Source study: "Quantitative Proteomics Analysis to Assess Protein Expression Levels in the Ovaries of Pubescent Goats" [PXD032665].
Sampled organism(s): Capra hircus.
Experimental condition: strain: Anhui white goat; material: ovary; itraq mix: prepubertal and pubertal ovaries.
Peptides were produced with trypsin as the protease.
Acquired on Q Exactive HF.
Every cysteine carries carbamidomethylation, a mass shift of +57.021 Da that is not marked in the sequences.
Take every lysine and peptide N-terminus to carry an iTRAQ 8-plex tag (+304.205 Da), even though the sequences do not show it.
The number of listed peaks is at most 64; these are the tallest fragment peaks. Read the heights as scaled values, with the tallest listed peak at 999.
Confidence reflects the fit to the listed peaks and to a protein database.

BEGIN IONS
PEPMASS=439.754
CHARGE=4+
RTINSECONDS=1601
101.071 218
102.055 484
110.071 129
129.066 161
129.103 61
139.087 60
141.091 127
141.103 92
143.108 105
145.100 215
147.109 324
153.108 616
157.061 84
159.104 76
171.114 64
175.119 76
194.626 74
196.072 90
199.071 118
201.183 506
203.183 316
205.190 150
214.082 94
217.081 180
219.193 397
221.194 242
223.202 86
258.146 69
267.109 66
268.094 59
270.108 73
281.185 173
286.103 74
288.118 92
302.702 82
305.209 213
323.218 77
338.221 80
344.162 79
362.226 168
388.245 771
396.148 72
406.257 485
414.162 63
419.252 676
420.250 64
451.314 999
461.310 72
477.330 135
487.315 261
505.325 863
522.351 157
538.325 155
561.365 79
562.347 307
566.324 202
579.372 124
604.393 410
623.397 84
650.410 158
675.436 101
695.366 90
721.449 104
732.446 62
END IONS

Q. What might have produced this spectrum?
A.
  TVVAGSSEAAQK, firm, 99%

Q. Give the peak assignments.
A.
451.314,y1
505.325,b2
406.257,b1
102.055,imm. E
604.393,b3
562.347,y2-NH3
487.315,b2-H2O
101.071,imm. Q
305.209,whole tag
650.410,y3
477.330,a2
579.372,y2
721.449,y4
675.436,b4
288.118,SEA internal
561.365,y2-H2O
270.108,SEA-H2O internal
732.446,b5